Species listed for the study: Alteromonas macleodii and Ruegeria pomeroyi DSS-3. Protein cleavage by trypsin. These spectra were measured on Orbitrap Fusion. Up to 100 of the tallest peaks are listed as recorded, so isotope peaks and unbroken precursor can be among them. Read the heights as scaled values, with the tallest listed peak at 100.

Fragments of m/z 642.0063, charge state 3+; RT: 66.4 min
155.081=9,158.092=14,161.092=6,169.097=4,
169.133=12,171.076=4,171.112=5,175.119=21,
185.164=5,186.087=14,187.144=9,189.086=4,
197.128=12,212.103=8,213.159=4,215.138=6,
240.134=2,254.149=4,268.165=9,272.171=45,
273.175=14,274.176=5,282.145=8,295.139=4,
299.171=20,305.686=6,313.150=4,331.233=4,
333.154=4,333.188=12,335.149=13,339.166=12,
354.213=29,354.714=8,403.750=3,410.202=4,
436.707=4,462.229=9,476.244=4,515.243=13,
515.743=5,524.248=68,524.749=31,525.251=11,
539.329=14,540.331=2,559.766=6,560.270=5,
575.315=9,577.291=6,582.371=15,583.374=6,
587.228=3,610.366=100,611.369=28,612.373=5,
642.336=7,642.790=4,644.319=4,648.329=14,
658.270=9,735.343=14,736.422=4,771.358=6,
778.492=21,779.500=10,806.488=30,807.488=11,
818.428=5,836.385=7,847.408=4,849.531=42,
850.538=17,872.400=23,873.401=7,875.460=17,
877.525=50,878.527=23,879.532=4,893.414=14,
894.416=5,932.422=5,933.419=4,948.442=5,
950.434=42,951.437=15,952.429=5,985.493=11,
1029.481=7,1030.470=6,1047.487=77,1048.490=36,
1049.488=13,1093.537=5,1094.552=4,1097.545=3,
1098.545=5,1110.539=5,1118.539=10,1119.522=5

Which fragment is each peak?
175.119 (y1 +R) | 333.188 (y3 +SA) | 462.229 (y4 +E) | 575.315 (y5 +L) | 735.343 (y6 +C(+57.02)) | 836.385 (y7 +T) | 893.414 (y8 +G) | 950.434 (y9 +G) | 1047.487 (y10 +P) | 524.248 (y10 2+) | 559.766 (y11 2+ +A) | 539.329 (b5) | 610.366 (b6 +A) | 305.686 (b6 2+) | 354.213 (b7 2+ +P) | 806.488 (b8 +V) | 403.750 (b8 2+) | 877.525 (b9 +A) | 158.092 (y1-NH3) | 932.422 (y9-H2O) | 1029.481 (y10-H2O) | 1030.470 (y10-NH3) | 515.243 (y10-H2O 2+) | 582.371 (a6) | 778.492 (a8) | 849.531 (a9) | 155.081 (int PG) | 169.097 (int PA) | 169.133 (int PV-CO) | 171.112 (int VA) | 187.144 (int LT-CO) | 197.128 (int PV) | 212.103 (int PGG) | 215.138 (int LT) | 240.134 (int PAA) | 268.165 (int APV) | 313.150 (int PGGT) | 354.714 (b7 2+ isotope) | 515.743 (y10-H2O 2+ isotope) | 524.749 (y10 2+ isotope) | 525.251 (y10 2+ 2nd isotope) | 540.331 (b5 isotope) | 560.270 (y11 2+ isotope) | 583.374 (a6 isotope) | 611.369 (b6 isotope) | 612.373 (b6 2nd isotope) | 779.500 (a8 isotope) | 807.488 (b8 isotope) | 850.538 (a9 isotope) | 878.527 (b9 isotope) | 879.532 (b9 2nd isotope) | 894.416 (y8 isotope) | 933.419 (y9-H2O isotope) | 951.437 (y9 isotope) | 1048.490 (y10 isotope) | 1049.488 (y10 2nd isotope)

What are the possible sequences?
#1 RLTPAAPVAPGGTC(+57.02)LESAR (confidence 99%)

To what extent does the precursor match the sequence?
The deviation from the calculated m/z of 642.0072 is -1.3 ppm.

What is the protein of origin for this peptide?
Acetolactate synthase, catabolic, putative (SPO2885, Q5LPG3, Ruegeria pomeroyi), residues 177 to 195.

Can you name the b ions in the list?
b5, b6, b7, b8 and b9.

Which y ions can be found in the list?
y1, y3, y4, y5, y6, y7, y8, y9, y10 and y11.